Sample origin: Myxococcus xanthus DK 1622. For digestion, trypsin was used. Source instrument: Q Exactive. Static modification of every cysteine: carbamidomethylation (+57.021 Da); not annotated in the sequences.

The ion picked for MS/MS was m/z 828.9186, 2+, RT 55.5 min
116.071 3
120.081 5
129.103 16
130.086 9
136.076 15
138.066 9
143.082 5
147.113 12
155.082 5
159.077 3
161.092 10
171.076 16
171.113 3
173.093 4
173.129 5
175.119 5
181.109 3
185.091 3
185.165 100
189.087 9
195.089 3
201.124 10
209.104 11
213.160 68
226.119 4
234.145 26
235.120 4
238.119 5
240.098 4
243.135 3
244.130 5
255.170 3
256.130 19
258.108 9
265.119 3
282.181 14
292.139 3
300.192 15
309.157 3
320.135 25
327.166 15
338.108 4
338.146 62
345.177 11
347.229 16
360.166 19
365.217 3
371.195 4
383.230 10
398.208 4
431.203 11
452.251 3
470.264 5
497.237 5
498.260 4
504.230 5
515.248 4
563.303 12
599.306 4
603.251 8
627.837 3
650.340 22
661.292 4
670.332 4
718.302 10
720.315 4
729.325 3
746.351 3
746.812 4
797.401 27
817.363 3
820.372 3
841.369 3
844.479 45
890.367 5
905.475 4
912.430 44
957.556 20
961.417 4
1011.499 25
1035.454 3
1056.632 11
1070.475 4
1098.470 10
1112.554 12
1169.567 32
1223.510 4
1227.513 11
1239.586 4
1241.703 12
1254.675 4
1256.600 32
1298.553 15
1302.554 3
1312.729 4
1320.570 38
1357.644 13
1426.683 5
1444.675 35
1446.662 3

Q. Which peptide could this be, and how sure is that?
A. VLSTSGTVDFSSEISK
P(correct): 0.99

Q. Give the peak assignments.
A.
- 120.081: imm(F)
- 129.103: y1-H2O
- 130.086: y1-NH3
- 147.113: y1
- 159.077: int. GT
- 161.092: int. ST-CO
- 171.076: int. ST-H2O
- 173.129: int. LS-CO
- 185.165: a2
- 189.087: int. ST
- 201.124: int. LS
- 213.160: b2
- 234.145: y2
- 243.135: int. EI
- 282.181: b3-H2O
- 300.192: b3
- 347.229: y3
- 383.230: b4-H2O
- 470.264: b5-H2O
- 563.303: y5
- 650.340: y6
- 797.401: y7
- 912.430: y8
- 1011.499: y9
- 1112.554: y10
- 1169.567: y11
- 1256.600: y12
- 1357.644: y13
- 1444.675: y14
Further peaks fit a co-eluting peptide: ATTAAGQVLPGTELTVK, 2+, precursor 828.96. Ions: b2 173.093, b4 345.177, y8 844.479, y9 957.556, y10 1056.632, y12 1241.703